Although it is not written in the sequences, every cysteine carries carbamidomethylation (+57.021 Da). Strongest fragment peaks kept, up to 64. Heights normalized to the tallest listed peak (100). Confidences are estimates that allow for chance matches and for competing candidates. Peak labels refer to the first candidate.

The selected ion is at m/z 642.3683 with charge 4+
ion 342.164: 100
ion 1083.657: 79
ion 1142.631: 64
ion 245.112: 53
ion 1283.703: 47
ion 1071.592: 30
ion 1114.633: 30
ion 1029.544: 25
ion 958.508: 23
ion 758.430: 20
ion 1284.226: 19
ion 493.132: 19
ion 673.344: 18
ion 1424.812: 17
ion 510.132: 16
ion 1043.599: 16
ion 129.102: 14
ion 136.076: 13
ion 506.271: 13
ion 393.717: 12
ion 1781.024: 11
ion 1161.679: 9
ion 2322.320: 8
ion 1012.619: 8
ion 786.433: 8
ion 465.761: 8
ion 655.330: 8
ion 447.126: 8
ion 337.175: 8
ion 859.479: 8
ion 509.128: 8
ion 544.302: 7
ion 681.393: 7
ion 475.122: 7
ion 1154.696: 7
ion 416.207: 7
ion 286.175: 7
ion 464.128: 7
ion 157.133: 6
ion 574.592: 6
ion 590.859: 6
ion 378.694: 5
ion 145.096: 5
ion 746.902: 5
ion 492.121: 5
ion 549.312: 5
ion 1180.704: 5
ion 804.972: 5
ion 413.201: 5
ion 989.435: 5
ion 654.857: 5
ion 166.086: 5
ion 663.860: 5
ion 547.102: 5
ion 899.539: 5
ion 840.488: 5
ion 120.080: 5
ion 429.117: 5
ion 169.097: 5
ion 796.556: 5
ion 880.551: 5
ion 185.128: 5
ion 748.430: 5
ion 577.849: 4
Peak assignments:
245.112,y2
342.164,y3
413.201,y4
880.551,y8
1424.812,y13
748.430,y14 2+
804.972,y15 2+
840.488,y16 2+
1781.024,y17
416.207,b3
544.302,b4
673.344,b5
337.175,b5 2+
786.433,b6
393.717,b6 2+
958.508,b8
1071.592,b9
1142.631,b10
663.860,b12 2+
2322.320,b21
1161.679,b21 2+
655.330,b5-H2O
654.857,b12-H2O 2+
758.430,a6
1043.599,a9
1114.633,a10
157.133,int AL-CO
169.097,int AP
185.128,int AL
286.175,int ITA
Candidate: RMQKEITALAPSTMKIKIIAPPE
Conf.: 99%
Competing matches: none found
Modifications: none | Calculated mass: 2565.4386 Da | Precursor mass error: +2.1 ppm | Share of listed intensity explained: 56% | Bond coverage: 13 of 22 | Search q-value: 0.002 | Observed mass: 2565.444 Da | Order not shown by the fragments: R1-Q3, P11-S12, T13-K15, I16-I19, P22-E23

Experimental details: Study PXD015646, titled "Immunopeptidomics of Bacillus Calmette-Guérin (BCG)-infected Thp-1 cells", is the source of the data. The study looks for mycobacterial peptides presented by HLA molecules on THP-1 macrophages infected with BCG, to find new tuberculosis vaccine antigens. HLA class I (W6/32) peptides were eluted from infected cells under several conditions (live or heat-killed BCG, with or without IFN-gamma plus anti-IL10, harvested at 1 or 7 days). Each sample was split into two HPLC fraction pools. Recorded for this sample: organism: Homo sapiens infected with Mycobacterium bovis BCG; strain: THP-1; material: macrophage-like cells (PMA-differentiated); treatment: infection with BCG-GFP; extract: HLA class I-bound peptides (W6/32 immunoprecipitation); fraction: pooled odd HPLC fractions. Data were acquired on peptides that had not been treated with a protease. Spectra were acquired on Orbitrap Fusion Lumos.